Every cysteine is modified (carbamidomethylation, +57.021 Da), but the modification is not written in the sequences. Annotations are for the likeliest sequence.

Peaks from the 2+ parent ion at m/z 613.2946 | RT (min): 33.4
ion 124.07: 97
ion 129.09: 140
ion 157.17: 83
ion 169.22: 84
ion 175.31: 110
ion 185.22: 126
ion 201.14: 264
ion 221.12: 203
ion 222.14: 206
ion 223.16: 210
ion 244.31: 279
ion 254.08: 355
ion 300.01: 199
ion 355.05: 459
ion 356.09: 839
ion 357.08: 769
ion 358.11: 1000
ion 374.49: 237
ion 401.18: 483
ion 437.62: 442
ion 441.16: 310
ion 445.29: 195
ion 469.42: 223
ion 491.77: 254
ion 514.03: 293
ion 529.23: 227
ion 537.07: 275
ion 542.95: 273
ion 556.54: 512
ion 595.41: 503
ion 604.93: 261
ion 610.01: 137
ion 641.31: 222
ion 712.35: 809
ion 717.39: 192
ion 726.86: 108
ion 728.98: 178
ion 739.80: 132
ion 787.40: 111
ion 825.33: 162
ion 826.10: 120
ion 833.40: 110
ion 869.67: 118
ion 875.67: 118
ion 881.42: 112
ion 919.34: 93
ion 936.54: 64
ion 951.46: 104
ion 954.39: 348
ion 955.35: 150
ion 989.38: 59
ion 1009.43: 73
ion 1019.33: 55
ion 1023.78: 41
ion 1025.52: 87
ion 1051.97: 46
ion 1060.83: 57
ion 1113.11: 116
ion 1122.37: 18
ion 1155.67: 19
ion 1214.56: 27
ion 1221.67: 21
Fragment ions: 157.17 y1-H2O; 201.14 b2; 254.08 b3-H2O; 401.18 b4; 441.16 y3; 641.31 y5; 712.35 y6; 825.33 y7; 936.54 y8-H2O; 954.39 y8; 955.35 y8 isotope; 1025.52 y9
Best candidate: (ac)-ASAEIAAEHER
Assignment confidence: almost certain
Alternatives: none found
Modified residues: acetylation on the N-terminus; Monoisotopic mass: 1224.5735 Da; Cleavages seen: 6 of 10; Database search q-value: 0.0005; Protein's organism: Danio rerio

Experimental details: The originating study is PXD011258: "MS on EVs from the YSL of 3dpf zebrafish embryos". The biological source of the sample is Danio rerio. Sample conditions: material: extracellular vesicles. Enzymatic digestion was performed using trypsin. Spectra were acquired by HCD fragmentation; the instrument was LTQ Orbitrap. Fragment masses are of low resolution, good to about 0.5 m/z.